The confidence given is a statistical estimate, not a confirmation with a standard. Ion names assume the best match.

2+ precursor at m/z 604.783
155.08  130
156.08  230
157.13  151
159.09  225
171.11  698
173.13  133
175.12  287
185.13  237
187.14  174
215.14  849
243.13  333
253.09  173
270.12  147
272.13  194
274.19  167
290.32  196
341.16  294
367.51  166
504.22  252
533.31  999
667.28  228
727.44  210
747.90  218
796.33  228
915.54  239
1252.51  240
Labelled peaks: 156.08 -> y1 | 270.12 -> y2 | 341.16 -> y3 | 504.22 -> y4 | 667.28 -> y5 | 796.33 -> y6 | 171.11 -> b2 | 253.09 -> y2-NH3
Candidates, best first:
1. VALEEYYANH - 0.99
Calculated mass: 1207.5510 Da
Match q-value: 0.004
From protein: Uncharacterized protein (THAPSDRAFT_1339, B8BQN0)
Location: 177-186
Order not fixed by the main ion series: V1-A2, L3-E4

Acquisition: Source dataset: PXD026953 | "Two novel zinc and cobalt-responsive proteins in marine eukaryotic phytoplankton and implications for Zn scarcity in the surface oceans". Recorded for this sample: organism: Thalassiosira pseudonana; strain: CCMP1335; material: whole cells; treatment: cobalt added (no zinc); time: log phase; medium: EDTA-buffered trace metal seawater medium. Proteins were proteolysed with trypsin. Note that the instrument was Q Exactive.